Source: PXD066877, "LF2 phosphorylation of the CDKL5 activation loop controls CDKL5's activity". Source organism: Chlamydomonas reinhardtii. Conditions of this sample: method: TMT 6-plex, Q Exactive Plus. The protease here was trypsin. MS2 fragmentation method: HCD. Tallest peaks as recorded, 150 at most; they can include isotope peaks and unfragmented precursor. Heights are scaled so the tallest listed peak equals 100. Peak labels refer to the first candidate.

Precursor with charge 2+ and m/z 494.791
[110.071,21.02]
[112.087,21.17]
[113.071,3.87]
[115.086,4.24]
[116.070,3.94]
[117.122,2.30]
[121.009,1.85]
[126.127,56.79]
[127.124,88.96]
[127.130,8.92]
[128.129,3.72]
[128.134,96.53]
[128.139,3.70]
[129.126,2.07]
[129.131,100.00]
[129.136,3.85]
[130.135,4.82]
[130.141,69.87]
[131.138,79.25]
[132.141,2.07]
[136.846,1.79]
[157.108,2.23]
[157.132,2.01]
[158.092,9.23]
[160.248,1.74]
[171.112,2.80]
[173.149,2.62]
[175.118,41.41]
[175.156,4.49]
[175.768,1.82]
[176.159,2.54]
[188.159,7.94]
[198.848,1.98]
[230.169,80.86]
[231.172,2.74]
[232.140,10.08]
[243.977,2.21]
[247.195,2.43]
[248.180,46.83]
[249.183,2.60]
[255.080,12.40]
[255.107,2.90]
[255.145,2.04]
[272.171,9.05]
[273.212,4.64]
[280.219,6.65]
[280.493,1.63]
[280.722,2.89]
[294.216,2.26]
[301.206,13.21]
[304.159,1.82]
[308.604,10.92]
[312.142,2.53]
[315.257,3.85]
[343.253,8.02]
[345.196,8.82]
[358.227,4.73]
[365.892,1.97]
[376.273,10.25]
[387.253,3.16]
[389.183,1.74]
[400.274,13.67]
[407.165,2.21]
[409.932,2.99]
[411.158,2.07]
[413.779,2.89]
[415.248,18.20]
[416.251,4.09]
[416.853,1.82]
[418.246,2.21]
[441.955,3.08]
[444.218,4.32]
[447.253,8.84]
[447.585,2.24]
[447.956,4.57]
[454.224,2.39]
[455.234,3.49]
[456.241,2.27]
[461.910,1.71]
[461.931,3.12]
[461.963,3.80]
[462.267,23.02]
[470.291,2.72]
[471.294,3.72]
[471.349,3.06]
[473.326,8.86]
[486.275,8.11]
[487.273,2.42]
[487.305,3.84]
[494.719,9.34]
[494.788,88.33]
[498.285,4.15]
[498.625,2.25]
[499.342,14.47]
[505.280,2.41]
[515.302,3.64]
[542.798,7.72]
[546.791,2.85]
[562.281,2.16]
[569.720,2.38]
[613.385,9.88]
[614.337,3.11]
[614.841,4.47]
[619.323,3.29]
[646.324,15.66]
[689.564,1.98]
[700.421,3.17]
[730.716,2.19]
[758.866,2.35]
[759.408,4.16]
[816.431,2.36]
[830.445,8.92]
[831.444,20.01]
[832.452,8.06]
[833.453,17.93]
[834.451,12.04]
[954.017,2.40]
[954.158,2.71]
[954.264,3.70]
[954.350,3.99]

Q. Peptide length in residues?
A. Peptide length = 7 residues.

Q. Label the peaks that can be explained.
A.
175.118  y1
646.324  y6
343.253  b1
400.274  b2
499.342  b3
613.385  b4
700.421  b5
157.108  y1-H2O
158.092  y1-NH3
315.257  a1
471.349  a3
486.275  precursor-NH3(2+)
494.788  precursor(2+)
112.087  immonium R-NH3
230.169  whole tag
126.127  reporter
127.124  reporter
127.130  reporter
128.129  reporter
128.134  reporter
128.139  reporter
129.126  reporter
129.131  reporter
129.136  reporter
130.135  reporter
130.141  reporter
131.138  reporter
132.141  reporter+i
231.172  whole tag+i

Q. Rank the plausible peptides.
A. [+229.1629]-IGVNSNR
Estimated probability: 90%
Competing matches: none